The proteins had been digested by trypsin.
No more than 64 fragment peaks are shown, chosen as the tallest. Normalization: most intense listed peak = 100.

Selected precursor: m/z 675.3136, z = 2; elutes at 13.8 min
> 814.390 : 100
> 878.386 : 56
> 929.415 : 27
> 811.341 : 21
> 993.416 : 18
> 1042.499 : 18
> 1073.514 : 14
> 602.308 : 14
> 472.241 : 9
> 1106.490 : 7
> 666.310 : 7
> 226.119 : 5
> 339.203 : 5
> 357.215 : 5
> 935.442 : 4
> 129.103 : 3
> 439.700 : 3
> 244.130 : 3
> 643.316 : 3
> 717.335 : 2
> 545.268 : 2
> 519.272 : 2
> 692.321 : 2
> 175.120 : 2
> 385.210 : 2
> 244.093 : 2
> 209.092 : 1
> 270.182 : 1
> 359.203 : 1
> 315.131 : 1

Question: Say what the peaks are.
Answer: [(175.120, "y1 +R"), (519.272, "y4 +ALC[Carbamidomethyl]"), (666.310, "y5 +M[Oxidation]"), (878.386, "y7 +PD"), (439.700, "y7++"), (993.416, "y8 +D"), (1106.490, "y9 +L"), (244.130, "b2 +DK"), (357.215, "b3 +L"), (472.241, "b4 +D"), (602.308, "y5-CH4SO"), (717.335, "y6-CH4SO"), (814.390, "y7-CH4SO"), (929.415, "y8-CH4SO"), (1042.499, "y9-CH4SO"), (226.119, "b2-H2O"), (339.203, "b3-H2O"), (643.316, "prec-CH4SO++")]

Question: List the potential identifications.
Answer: DKLDPDM[Oxidation]ALC[Carbamidomethyl]R
Estimated confidence: 99%
Close rivals: none found

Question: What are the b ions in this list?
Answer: b2, b3 and b4.

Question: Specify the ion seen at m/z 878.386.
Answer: The signal at m/z 878.386 corresponds to y7, namely the last 7 residues (PDMALCR), charge 1+.